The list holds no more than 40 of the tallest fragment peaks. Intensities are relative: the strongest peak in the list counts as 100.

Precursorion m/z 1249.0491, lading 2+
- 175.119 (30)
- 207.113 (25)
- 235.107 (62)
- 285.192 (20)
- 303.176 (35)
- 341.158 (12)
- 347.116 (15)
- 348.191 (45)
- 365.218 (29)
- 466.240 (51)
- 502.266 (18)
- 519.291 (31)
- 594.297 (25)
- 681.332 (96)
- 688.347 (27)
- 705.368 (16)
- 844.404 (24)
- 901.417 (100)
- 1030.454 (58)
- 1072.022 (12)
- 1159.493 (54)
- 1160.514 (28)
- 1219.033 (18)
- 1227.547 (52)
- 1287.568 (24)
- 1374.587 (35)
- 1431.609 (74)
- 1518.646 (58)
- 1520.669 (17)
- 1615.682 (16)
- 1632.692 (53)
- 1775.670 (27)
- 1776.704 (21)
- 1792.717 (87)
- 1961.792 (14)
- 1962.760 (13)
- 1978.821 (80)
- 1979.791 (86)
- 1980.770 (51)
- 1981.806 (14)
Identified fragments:
175.119,y1 +R
303.176,y2 +Q
466.240,y3 +Y
594.297,y4 +Q
681.332,y5 +S
844.404,y6 +Y
901.417,y7 +G
1030.454,y8 +E
1159.493,y9 +E
1287.568,y10 +Q
1374.587,y11 +S
1431.609,y12 +G
1518.646,y13 +S
1632.692,y14 +N
1792.717,y15 +C(cam)
1978.821,y16 +W
235.107,b2 +SF
348.191,b3 +I
519.291,b4 +K(carb)
705.368,b5 +W
1615.682,y14-NH3
1775.670,y15-NH3
1961.792,y16-NH3
502.266,b4-NH3
688.347,b5-NH3
207.113,a2
285.192,IK(carb) internal
347.116,WC(cam) internal
Potential peptides:
* SFIK(carb)WC(cam)NSGSQEEGYSQYQR (prob. 50%)
* (carb)-SFIKWC(cam)NSGSQEEGYSQYQR (prob. 50%)
Localization is not certain.
Organism: Homo sapiens
Neutral mass: 2496.084 Da

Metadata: Derived from Homo sapiens. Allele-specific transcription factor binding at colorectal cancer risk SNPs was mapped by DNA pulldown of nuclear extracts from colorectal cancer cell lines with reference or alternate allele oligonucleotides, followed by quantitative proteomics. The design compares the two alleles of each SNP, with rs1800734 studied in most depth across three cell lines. Conditions of this sample: strain: LoVo. Cleavage enzyme: trypsin. Fragmented using HCD.